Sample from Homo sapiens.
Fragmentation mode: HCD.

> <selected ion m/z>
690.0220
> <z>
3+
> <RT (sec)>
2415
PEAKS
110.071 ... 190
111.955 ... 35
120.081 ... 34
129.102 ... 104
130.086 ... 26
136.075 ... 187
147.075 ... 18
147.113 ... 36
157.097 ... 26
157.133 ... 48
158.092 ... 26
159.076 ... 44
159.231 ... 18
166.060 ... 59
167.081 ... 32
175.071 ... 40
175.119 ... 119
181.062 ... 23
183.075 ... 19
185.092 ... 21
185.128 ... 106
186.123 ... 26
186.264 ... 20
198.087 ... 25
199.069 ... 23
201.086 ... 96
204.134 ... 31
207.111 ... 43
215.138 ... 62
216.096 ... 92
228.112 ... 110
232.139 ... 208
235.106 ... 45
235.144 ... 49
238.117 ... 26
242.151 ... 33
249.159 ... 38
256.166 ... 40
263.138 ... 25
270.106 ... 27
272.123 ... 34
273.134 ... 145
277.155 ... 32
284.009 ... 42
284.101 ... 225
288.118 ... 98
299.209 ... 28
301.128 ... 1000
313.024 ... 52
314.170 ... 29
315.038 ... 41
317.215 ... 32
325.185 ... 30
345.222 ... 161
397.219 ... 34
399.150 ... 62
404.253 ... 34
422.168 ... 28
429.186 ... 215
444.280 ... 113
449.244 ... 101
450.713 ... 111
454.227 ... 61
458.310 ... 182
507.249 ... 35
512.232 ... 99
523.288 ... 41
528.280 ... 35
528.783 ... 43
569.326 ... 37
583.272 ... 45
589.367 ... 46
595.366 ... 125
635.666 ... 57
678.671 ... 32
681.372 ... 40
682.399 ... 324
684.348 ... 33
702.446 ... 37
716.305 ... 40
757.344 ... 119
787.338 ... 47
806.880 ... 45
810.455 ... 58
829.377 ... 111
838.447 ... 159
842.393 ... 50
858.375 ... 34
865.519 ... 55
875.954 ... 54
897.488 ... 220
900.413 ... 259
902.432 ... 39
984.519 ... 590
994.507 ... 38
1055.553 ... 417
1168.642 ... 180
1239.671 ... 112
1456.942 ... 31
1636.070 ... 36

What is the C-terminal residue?
Arginine [R].

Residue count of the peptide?
Residues: 19.

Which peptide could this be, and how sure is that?
YHQSEALALASSQSHLLGR
Est. probability: 0.99

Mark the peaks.
110.071	Imm-H
136.075	Imm-Y
147.075	int. SS-CO
157.133	int. AL-CO
158.092	y1-NH3
159.076	int. AS
175.071	int. SS
175.119	y1
183.075	int. EA-H2O
185.128	int. AL
198.087	int. QS-H2O
201.086	int. EA
216.096	int. QS
232.139	y2
256.166	int. ALA
270.106	int. SEA-H2O
273.134	a2
288.118	int. SEA
301.128	b2
314.170	int. EAL
345.222	y3
397.219	y7-NH3++
429.186	b3
449.244	y8++
450.713	b8++
458.310	y4
507.249	b9++
528.280	y10++
528.783	y10++ iso1
595.366	y5
635.666	y18+++
682.399	y6
684.348	prec-NH3+++
716.305	b6
810.455	y7
829.377	b7
875.954	y17-NH3++
897.488	y8
900.413	b8
984.519	y9
1055.553	y10
1168.642	y11
1239.671	y12